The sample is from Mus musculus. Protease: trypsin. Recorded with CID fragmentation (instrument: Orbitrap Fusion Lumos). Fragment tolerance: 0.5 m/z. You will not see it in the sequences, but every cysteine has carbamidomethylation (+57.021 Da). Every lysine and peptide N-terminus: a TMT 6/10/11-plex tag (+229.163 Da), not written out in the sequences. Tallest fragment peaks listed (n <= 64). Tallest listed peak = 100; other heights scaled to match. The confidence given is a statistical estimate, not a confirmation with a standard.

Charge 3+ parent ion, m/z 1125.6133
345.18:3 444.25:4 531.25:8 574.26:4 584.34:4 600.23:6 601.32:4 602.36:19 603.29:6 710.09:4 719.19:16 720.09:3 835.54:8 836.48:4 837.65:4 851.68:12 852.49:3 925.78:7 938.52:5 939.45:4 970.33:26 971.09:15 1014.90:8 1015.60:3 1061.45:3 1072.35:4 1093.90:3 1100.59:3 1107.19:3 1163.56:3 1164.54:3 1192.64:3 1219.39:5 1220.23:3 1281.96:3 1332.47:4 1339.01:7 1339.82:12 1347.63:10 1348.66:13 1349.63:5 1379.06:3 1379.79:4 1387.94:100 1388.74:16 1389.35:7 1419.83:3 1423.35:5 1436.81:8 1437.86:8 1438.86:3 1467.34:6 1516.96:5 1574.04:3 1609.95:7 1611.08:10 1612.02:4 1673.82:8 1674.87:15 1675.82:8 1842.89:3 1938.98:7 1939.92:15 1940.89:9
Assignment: DVSAPPPVSKPPAPTQPSPQPQIPCPAR (90%)
PTMs: only the fixed ones
Calculated mass: 3373.8222 Da
Bond coverage: 11 of 27
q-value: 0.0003
From protein: Pyruvate dehydrogenase protein X component, mitochondrial (Pdhx, Q8BKZ9)
Order not fixed by the main ion series: P5-V8, S9-K10, P11-A13, P14-Q16, P17-S18, P19-Q20, P21-I23, P24-R28
Fragment matches:
b1	345.18
b2	444.25
b3	531.25
a4	574.26
b4-H2O	584.34
y5	600.23
b4	602.36
b4 M+1	603.29
b10++	719.19
y15++	837.65
b13++	851.68
y8	938.52
y18++	970.33
b16++	1014.90
y10	1163.56
y20++	1192.64
b20++	1219.39
y12	1347.63
b10-NH3	1419.83
y15	1673.82
y18	1938.98